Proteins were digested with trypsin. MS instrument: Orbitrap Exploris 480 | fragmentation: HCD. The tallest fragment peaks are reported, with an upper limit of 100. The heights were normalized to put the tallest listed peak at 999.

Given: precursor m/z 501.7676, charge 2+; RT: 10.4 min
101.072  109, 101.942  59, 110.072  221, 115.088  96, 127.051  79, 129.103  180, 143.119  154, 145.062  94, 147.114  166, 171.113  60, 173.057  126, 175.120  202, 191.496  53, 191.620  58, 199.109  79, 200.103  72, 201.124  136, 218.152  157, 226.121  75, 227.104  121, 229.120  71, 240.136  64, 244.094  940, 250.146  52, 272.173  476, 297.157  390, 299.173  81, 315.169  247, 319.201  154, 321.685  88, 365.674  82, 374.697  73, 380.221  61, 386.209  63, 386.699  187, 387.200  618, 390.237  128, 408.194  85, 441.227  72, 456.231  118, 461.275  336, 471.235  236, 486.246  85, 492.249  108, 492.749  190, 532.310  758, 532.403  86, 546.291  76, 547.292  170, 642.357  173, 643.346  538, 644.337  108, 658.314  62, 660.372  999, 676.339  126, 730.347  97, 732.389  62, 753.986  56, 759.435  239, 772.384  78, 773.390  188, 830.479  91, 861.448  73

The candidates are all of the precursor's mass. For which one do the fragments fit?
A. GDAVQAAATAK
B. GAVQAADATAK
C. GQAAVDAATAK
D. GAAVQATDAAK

Answer: A

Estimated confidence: 99%
Peak annotations:
101.072 Q immonium
129.103 y1-H2O
143.119 internal AV-CO
145.062 a2
147.114 y1
171.113 internal AV
173.057 b2
200.103 internal QA
201.124 y2-NH3
218.152 y2
244.094 b3
299.173 internal AVQ
315.169 internal AAAT
319.201 y3
321.685 y7-H2O++
380.221 y8++
390.237 y4
461.275 y5
532.310 y6
642.357 y7-H2O
643.346 y7-NH3
660.372 y7
759.435 y8
830.479 y9